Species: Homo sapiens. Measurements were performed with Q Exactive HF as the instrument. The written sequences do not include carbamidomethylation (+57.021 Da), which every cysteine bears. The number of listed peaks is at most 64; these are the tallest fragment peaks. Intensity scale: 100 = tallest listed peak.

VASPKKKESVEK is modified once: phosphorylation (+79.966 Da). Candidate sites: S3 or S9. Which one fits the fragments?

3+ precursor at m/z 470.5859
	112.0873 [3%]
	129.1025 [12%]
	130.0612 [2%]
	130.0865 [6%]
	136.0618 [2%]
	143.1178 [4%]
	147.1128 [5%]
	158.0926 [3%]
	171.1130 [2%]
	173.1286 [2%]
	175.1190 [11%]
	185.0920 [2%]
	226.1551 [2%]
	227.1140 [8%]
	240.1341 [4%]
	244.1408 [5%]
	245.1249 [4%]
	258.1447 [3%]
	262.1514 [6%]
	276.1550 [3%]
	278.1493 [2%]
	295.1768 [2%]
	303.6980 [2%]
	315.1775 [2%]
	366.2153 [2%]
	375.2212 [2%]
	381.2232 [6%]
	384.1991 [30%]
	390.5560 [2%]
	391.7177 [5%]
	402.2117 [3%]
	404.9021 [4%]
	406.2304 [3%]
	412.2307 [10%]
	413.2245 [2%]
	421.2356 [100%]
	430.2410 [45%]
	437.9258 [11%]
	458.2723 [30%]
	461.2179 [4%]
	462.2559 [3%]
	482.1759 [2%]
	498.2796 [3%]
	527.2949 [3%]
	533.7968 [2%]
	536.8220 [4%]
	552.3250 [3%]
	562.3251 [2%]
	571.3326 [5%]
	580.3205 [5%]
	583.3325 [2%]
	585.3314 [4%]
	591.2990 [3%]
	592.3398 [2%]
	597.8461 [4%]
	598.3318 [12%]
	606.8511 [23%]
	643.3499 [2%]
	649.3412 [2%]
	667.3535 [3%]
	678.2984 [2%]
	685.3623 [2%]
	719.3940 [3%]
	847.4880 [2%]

The peptide is VAS(+79.97)PKKKESVEK; the site is S3. For y4 at 462.2559, y9(2+) at 536.8220 and y6 at 719.3940, S3 gives a match and placement on S9 gives none.

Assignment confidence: 99%
Peak assignments: 606.8511 -> y11-H3PO4(2+), 129.1025 -> y1-H2O, 437.9258 -> precursor-H3PO4(3+), 130.0865 -> y1-NH3, 147.1128 -> y1, 571.3326 -> y10-H3PO4(2+), 536.8220 -> y9(2+), 143.1178 -> a2, 240.1341 -> b3-H3PO4, 719.3940 -> y6, 258.1447 -> y2-H2O, 276.1550 -> y2, 462.2559 -> y4, 591.2990 -> y5, 847.4880 -> y7, 583.3325 -> b11-H3PO4(2+), 171.1130 -> b2, 375.2212 -> y3